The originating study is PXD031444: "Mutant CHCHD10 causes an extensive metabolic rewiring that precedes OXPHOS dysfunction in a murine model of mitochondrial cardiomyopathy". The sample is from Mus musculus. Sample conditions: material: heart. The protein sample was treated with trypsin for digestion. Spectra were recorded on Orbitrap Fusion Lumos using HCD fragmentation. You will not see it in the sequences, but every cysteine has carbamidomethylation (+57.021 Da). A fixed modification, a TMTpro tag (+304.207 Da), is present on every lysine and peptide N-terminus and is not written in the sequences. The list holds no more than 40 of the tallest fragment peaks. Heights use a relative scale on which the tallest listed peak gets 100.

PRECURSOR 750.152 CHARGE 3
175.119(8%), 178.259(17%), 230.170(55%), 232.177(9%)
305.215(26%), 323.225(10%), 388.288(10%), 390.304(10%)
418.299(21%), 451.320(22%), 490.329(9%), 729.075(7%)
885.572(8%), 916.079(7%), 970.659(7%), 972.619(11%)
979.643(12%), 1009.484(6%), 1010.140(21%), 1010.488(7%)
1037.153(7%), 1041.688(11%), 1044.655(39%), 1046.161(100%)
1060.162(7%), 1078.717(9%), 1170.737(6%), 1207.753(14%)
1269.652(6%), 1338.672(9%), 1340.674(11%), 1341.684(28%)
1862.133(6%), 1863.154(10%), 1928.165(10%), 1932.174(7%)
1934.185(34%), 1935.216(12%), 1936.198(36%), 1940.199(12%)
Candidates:
1) LKEVEASKK - confident
Modified residues: only the fixed ones
Formula: C77[13C]28H182N16[15N]8O27
Theoretical neutral mass: 2247.4308 Da
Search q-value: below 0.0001
Observed mass: 2247.434 Da
Fragment assignments:
| m/z | ion |
|---|---|
| 451.320 | y1 |
| 970.659 | y3 |
| 1041.688 | y4 |
| 1170.737 | y5 |
| 916.079 | y8 2+ |
| 418.299 | b1 |
| 979.643 | b3 |
| 490.329 | b3 2+ |
| 1078.717 | b4 |
| 1207.753 | b5 |
| 390.304 | a1 |
| 305.215 | intact tag |